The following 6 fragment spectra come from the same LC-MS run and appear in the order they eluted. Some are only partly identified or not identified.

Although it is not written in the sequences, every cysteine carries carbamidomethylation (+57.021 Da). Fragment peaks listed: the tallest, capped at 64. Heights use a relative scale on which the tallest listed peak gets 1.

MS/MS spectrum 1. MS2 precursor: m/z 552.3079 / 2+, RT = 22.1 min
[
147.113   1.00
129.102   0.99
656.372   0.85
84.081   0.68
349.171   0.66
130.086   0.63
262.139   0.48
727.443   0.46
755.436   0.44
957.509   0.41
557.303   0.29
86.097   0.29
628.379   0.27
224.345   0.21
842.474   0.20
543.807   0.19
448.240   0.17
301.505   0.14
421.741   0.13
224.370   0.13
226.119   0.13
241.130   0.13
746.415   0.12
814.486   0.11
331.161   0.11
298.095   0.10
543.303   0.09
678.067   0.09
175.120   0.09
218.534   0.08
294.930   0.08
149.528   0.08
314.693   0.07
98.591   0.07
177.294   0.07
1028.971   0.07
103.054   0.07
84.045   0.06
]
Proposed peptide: TREGLVVSDK
Probability: 99%
Peaks accounted for: 147.11 = y1 | 129.10 = y1-H2O | 656.37 = b6 | 84.08 = imm K-NH3 | 349.17 = y3 | 130.09 = y1-NH3 | 262.14 = y2 | 727.44 = a7 | 755.44 = b7 | 557.30 = b5 | 86.10 = imm L/I | 628.38 = a6 | 842.47 = b8 | 448.24 = y4 | 421.74 = b8 2+ | 241.13 = b2-NH3 | 331.16 = y3-H2O | 543.30 = precursor-H2O 2+ | 84.05 = imm E-H2O

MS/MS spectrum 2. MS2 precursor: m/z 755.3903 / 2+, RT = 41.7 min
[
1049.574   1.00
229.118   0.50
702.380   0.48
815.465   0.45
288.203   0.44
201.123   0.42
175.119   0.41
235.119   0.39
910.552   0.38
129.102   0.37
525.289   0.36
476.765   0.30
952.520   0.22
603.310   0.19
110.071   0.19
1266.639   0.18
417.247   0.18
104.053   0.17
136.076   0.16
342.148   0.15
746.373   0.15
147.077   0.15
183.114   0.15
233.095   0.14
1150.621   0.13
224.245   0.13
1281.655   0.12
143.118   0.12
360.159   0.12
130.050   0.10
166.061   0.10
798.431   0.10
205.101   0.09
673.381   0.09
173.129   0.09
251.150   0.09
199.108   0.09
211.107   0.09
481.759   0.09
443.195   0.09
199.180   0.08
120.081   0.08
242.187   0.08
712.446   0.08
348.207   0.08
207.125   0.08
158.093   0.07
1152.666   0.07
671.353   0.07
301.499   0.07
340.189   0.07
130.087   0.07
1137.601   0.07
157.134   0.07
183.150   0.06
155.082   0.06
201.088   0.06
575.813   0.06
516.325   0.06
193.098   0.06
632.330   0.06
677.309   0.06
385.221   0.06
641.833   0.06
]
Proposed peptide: EVMTPHLVADEIR
Probability: 99%
Peaks accounted for: 1049.57 = y9 | 229.12 = b2 | 702.38 = y6 | 815.47 = y7 | 288.20 = y2 | 201.12 = a2 | 175.12 = y1 | 235.12 = int. PH | 525.29 = y9 2+ | 476.77 = y8 2+ | 952.52 = y8 | 603.31 = y5 | 110.07 = imm H | 417.25 = y3 | 104.05 = imm M | 342.15 = b3-H2O | 233.10 = int. MT | 1150.62 = y10 | 1281.66 = y11 | 360.16 = b3 | 798.43 = y7-NH3 | 205.10 = int. MT-CO | 251.15 = int. HL | 199.11 = int. TP | 211.11 = b2-H2O | 443.20 = b4-H2O | 207.13 = int. PH-CO | 158.09 = y1-NH3 | 575.81 = y10 2+ | 632.33 = y11-H2O 2+ | 677.31 = b6-H2O

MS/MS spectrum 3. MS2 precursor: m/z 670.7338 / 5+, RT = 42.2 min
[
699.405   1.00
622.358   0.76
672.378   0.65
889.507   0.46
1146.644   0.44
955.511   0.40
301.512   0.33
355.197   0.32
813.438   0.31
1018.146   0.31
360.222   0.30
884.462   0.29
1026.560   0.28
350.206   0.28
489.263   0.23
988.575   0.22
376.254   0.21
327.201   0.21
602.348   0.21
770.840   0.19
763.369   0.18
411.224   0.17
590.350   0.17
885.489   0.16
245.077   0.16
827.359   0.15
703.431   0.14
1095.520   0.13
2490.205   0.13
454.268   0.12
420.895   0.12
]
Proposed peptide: VSLDENADFRQPEHEALEDKAAANPLEAAAK
Probability: 60%
Not ruled out: another sequence or form (prob. 40%)
Peaks accounted for: 699.41 = y7 | 955.51 = y10 | 813.44 = y8 | 360.22 = y4 | 884.46 = y9 | 1026.56 = y11 | 350.21 = y7 2+ | 489.26 = y5 | 602.35 = y6 | 411.22 = int. PLEA

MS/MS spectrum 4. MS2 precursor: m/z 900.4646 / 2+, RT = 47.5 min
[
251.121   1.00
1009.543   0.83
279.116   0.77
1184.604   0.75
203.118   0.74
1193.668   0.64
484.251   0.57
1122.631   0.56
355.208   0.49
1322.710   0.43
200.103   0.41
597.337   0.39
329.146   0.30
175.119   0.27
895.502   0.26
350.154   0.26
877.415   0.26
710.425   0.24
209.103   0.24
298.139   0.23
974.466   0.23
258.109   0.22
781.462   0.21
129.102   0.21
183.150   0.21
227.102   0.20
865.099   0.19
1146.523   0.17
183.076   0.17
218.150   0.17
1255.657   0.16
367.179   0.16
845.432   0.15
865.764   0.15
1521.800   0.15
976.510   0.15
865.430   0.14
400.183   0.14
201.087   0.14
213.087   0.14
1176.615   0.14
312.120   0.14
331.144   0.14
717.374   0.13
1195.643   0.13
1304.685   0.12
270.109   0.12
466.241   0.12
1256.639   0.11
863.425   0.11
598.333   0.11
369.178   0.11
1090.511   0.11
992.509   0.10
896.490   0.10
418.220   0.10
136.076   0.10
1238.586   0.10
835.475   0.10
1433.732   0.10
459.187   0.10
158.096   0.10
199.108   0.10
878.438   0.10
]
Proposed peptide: FMAQEAINNALIEHAK
Probability: 99%
Peaks accounted for: 251.12 = a2 | 1009.54 = y9 | 279.12 = b2 | 1193.67 = y11 | 484.25 = y4 | 1122.63 = y10 | 355.21 = y3 | 1322.71 = y12 | 200.10 = int. AQ | 597.34 = y5 | 329.15 = int. AQE | 895.50 = y8 | 350.15 = b3 | 710.43 = y6 | 209.10 = int. HA | 258.11 = int. QE | 781.46 = y7 | 129.10 = y1-H2O | 183.08 = int. EA-H2O | 218.15 = y2 | 1521.80 = y14 | 400.18 = int. AQEA | 201.09 = int. EA | 331.14 = int. MAQ | 717.37 = y13-NH3 2+ | 1304.69 = y12-H2O | 466.24 = y4-H2O | 1090.51 = b10 | 992.51 = y9-NH3 | 1433.73 = y13-NH3
Apparently also in the isolation window: THGAGPADAVGPDPEAAPIEEQGLGWR, 3+, precursor 900.10. Ions: 175.12 = y1 | 418.22 = y3 | 845.43 = y7 | 877.42 = b10 | 974.47 = y8 | 1146.52 = b13 | 1184.60 = y10

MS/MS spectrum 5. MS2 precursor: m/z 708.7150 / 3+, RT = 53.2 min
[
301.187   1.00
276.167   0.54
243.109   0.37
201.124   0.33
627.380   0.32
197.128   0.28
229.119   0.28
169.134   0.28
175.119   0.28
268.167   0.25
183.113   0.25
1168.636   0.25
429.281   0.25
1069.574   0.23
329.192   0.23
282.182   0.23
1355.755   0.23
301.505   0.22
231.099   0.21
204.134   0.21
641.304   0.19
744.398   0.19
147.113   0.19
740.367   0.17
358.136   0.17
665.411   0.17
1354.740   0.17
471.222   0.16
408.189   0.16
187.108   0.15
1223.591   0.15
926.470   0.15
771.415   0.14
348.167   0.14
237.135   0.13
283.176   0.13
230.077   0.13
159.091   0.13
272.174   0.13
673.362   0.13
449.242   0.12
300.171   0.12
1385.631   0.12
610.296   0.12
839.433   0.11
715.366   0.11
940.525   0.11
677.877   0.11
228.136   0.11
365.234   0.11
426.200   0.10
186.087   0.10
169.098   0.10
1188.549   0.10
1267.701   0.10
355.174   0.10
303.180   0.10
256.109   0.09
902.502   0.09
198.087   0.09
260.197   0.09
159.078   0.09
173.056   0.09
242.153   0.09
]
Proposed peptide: LDGGQLWSVVEFQHVKPGK
Probability: 99%
Peaks accounted for: 301.19 = y3 | 243.11 = int. GGQ | 201.12 = a2 | 229.12 = b2 | 1168.64 = y10 | 429.28 = y4 | 1069.57 = y9 | 1355.76 = y12 13C | 204.13 = y2 | 147.11 = y1 | 358.14 = int. DGGQ | 665.41 = y6 | 1354.74 = y12 | 471.22 = b5 | 187.11 = y2-NH3 | 283.18 = y3-H2O | 230.08 = int. DGG | 159.09 = imm W | 839.43 = b15-H2O 2+ | 940.53 = y8 | 677.88 = y12 2+ | 1267.70 = y11

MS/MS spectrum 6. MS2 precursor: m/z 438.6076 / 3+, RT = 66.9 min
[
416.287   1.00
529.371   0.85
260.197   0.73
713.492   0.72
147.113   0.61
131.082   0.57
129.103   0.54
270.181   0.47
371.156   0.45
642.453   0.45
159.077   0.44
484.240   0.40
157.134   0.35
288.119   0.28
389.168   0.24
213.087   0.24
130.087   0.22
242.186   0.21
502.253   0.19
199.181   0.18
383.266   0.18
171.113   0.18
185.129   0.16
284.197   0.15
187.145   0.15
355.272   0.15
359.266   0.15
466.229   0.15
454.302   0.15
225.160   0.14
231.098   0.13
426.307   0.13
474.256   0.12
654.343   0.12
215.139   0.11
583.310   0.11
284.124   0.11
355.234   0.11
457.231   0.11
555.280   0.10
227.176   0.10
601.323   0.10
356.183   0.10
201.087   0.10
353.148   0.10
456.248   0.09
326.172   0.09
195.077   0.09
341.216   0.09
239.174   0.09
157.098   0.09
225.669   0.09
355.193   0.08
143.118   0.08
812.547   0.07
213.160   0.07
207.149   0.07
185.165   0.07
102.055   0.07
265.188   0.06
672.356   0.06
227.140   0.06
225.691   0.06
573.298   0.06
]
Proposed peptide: SAETLVALLGVLK
Probability: 99%
Peaks accounted for: 416.29 = y4 | 529.37 = y5 | 260.20 = y2 | 713.49 = y7 | 147.11 = y1 | 131.08 = a2 | 129.10 = y1-H2O | 270.18 = int. LGV | 371.16 = b4-H2O | 642.45 = y6 | 159.08 = b2 | 484.24 = b5-H2O | 157.13 = int. AL-CO | 288.12 = b3 | 389.17 = b4 | 213.09 = int. ET-H2O | 130.09 = y1-NH3 | 242.19 = y2-H2O | 502.25 = b5 | 199.18 = int. LL-CO | 383.27 = int. LLGV | 171.11 = int. VA | 185.13 = int. AL | 284.20 = int. LVA | 187.15 = int. TL-CO | 359.27 = y3 | 231.10 = int. ET | 474.26 = a5 | 654.34 = b7-H2O | 215.14 = int. TL | 583.31 = b6-H2O | 355.23 = int. ALLG | 227.18 = int. LL | 601.32 = b6 | 201.09 = int. AE | 157.10 = int. GV | 143.12 = int. VA-CO | 213.16 = int. LV | 185.17 = int. LV-CO | 102.06 = imm E | 265.19 = y5 2+ | 672.36 = b7

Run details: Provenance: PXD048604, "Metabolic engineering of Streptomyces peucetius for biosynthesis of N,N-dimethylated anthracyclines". The sample was sourced from Streptomyces peucetius subsp. caesius. Proteins were cut into peptides with trypsin. Instrument used: Q Exactive HF. Fragmentation used: HCD.